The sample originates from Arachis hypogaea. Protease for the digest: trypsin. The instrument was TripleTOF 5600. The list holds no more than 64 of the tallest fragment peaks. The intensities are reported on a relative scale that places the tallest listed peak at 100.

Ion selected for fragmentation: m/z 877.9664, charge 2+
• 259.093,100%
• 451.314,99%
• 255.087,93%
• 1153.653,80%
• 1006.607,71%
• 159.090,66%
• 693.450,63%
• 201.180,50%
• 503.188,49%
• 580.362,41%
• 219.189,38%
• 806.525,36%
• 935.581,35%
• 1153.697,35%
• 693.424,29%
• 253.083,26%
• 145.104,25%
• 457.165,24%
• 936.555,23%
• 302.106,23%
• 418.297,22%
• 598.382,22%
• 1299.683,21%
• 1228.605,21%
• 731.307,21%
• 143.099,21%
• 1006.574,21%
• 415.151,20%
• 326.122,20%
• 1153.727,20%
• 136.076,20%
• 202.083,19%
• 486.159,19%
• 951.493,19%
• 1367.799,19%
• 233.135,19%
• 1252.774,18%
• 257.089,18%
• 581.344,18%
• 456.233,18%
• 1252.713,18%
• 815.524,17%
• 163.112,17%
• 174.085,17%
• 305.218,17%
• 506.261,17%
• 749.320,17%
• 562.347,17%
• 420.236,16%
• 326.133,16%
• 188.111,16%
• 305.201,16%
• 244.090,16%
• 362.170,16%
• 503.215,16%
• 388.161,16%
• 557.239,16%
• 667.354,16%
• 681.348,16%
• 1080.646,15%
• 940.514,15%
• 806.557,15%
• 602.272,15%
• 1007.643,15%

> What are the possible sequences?
1) NSWDVFAEILEK[iTRAQ8plex] (near certain, 99%)

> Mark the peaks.
- imm W, 159.090
- a2+, 174.085
- b2+, 202.083
- internal DVF, 362.170
- b3+, 388.161
- y1+, 451.314
- b4-NH3+, 486.159
- b4+, 503.188
- y2-H2O+, 562.347
- y2+, 580.362
- y3+, 693.450
- b6-H2O+, 731.307
- b6+, 749.320
- y4+, 806.525
- y5+, 935.581
- y6+, 1006.607
- y7+, 1153.697
- y9+, 1367.799

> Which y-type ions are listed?
y1, y2, y3, y4, y5, y6, y7 and y9.

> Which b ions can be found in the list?
b2, b3, b4 and b6.

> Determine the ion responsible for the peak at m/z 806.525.
What appears at m/z 806.525 is y4+, namely the last 4 residues (ILEK), charge 1+.